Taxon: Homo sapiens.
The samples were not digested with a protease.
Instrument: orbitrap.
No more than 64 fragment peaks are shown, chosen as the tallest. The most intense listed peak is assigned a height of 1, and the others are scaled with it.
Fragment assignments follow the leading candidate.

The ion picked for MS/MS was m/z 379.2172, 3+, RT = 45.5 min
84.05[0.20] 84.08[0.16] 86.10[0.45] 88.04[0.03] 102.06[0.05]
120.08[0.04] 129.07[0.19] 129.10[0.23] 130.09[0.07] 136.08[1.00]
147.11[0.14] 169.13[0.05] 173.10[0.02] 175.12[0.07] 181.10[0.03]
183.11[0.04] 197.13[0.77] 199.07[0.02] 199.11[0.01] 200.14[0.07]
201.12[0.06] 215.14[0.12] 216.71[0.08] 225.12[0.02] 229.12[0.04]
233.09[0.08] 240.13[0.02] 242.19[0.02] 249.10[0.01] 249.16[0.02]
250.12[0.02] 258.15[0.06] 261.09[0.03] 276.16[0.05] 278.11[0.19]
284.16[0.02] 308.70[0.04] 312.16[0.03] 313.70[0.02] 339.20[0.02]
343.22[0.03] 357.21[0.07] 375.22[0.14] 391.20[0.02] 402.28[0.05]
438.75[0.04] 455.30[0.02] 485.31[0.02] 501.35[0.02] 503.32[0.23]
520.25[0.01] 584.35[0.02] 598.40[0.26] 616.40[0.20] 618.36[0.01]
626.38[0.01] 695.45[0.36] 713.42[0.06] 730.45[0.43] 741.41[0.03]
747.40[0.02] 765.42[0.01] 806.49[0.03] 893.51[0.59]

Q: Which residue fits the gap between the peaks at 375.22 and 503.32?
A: gap=128.10; residue=lysine (K); residue mass=128.09

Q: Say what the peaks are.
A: 147.11 y1 +K | 276.16 y2 +E | 375.22 y3 +V | 503.32 y4 +K | 616.40 y5 +I | 308.70 y5^2+ | 730.45 y6 +N | 893.51 y7 +Y | 520.25 b4 | 129.10 y1-H2O | 130.09 y1-NH3 | 258.15 y2-H2O | 357.21 y3-H2O | 485.31 y4-H2O | 713.42 y6-NH3 | 438.75 y7-NH3^2+ | 225.12 b2-H2O | 102.06 a1 | 215.14 a2 | 201.12 internal-VE-CO | 229.12 internal-VE | 242.19 internal-IK | 250.12 internal-YN-CO | 278.11 internal-YN | 391.20 internal-IYN | 455.30 internal-NIKV | 84.05 immonium E-H2O | 84.08 immonium K-NH3 | 86.10 immonium L/I | 136.08 immonium Y

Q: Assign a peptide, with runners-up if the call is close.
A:
#1 EIYNIKVEK, probability 99%